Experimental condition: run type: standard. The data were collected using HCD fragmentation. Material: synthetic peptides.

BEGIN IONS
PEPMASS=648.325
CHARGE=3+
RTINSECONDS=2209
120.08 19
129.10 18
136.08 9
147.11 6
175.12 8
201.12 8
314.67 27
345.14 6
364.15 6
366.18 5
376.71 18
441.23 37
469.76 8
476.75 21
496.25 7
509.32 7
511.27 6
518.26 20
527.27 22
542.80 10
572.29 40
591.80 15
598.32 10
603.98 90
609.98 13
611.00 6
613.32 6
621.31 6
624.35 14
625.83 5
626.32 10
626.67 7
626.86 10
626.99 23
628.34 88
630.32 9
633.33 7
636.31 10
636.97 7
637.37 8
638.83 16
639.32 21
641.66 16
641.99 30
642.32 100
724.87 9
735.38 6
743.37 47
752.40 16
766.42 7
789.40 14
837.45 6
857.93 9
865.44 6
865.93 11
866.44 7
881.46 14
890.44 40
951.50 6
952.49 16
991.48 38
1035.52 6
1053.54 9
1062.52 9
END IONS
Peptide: DPRAALQEATFDPQEVR
Estimated confidence: 0.99
Modifications: none | Molecular formula: C83H131N25O29 | Calculated mass: 1941.9545 Da | Intensity explained: 56% | Bonds covered: 9 of 16 | Precursor neutral mass: 1941.953 Da | Order not fixed by the main ion series: P2-L6, P13-V16
Interpreted peaks: 120.08 = F immonium; 175.12 = y1; 314.67 = y5++; 364.15 = internal TFD; 376.71 = b7++; 441.23 = b8++; 476.75 = b9++; 496.25 = y8++; 509.32 = internal PRAAL; 518.26 = b10-H2O++; 527.27 = b10++; 591.80 = b11-H2O++; 609.98 = y16+++; 624.35 = b6; 628.34 = y5; 642.32 = precursor-H2O+++; 735.38 = b7-NH3; 743.37 = y6; 752.40 = b7; 881.46 = b8; 890.44 = y7; 952.49 = b9; 991.48 = y8; 1035.52 = b10-H2O; 1053.54 = b10; 1062.52 = y9